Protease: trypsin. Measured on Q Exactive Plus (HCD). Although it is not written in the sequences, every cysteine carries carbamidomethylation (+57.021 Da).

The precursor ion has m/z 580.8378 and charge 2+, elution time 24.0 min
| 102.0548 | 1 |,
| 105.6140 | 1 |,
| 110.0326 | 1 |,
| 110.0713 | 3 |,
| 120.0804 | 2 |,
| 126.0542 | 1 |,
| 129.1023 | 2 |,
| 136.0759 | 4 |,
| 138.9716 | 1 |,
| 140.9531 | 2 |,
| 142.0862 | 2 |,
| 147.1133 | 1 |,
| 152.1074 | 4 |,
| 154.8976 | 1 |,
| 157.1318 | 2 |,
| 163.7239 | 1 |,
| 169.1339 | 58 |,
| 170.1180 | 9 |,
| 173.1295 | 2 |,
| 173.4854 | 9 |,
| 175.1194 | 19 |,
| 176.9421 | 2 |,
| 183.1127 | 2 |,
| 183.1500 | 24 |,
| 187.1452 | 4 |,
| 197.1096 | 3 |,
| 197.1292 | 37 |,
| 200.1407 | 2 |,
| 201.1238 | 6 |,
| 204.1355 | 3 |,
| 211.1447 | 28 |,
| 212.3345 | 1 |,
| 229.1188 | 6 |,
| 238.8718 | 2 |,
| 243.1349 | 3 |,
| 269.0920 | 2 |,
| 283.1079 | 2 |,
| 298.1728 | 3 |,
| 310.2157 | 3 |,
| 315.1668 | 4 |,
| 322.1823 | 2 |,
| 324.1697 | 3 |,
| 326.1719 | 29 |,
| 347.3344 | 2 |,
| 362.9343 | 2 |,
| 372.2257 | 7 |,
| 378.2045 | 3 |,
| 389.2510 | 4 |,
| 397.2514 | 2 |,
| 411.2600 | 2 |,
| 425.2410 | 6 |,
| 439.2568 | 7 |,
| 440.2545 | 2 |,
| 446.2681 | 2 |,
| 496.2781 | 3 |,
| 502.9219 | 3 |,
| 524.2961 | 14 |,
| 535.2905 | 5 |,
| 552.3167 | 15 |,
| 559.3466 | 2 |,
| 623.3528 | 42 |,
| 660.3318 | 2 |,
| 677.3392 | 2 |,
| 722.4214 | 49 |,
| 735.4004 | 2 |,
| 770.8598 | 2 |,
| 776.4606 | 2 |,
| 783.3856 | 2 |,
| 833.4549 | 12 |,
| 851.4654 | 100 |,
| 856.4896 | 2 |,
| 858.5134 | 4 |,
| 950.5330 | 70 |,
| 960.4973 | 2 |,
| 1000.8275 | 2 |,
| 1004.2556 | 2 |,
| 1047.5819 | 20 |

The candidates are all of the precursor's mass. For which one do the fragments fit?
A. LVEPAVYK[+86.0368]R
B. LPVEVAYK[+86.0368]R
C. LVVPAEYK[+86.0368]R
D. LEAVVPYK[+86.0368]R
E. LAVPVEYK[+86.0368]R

B
b and y ions with a match: 7 for A, 12 for B, 5 for C, 6 for D and 5 for E.

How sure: very likely
Labelled peaks:
mz,ion
102.0548,imm. E
136.0759,imm. Y
169.1339,internal-PV-CO
175.1194,y1
183.1500,a2
197.1292,internal-PV
201.1238,internal-VE-CO
211.1447,b2
229.1188,internal-VE
310.2157,b3
326.1719,internal-PVE
372.2257,y2-NH3
378.2045,internal-YK[+86.0368]
389.2510,y2
411.2600,a4
425.2410,internal-PVEV
439.2568,b4
496.2781,internal-PVEVA
524.2961,y8^2+
535.2905,y3-NH3
552.3167,y3
623.3528,y4
722.4214,y5
833.4549,y6-H2O
851.4654,y6
950.5330,y7
1047.5819,y8